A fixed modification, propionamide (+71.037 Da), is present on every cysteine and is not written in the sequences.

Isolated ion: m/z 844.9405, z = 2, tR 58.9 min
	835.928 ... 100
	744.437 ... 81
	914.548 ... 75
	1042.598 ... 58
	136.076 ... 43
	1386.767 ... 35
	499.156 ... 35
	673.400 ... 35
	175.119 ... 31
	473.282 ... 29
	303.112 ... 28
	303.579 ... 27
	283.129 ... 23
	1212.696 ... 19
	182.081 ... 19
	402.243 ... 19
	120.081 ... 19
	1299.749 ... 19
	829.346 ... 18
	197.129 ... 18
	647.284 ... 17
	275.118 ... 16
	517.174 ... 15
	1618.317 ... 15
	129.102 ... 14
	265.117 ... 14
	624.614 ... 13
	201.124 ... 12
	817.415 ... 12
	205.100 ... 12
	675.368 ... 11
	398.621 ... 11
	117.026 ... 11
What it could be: {"QCSSGLQAVASIAGGIR": "firm"}
Elemental formula: C69H121N23O24S
Precursor mass error: -0.7 ppm
Share of listed intensity explained: 67%
Backbone bonds with an ion: 10 of 16
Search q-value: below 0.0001
Source protein: Acetyl-CoA acyltransferase 1 (ACAA1, Q3ZC41)
Location: 122-138
Organism: Bos taurus
Measured neutral mass: 1687.866 Da
Ion assignments: 835.928 is precursor-H2O^2 | 744.437 is y8 | 914.548 is y10 | 1042.598 is y11 | 1386.767 is y15 | 673.400 is y7 | 175.119 is y1 | 473.282 is y5 | 303.112 is b2 | 1212.696 is y13 | 402.243 is y4 | 1299.749 is y14 | 829.346 is b8-NH3 | 647.284 is b6 | 275.118 is a2 | 517.174 is b5-NH3 | 201.124 is internal SI

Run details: Sample source (organism): Bos taurus. Experimental condition: strain: German Holstein; material: kidney cortex and medulla; medium: total mixed ration, 15% crude protein. enzyme=trypsin. Tandem mass spectra were obtained on Q Exactive HF.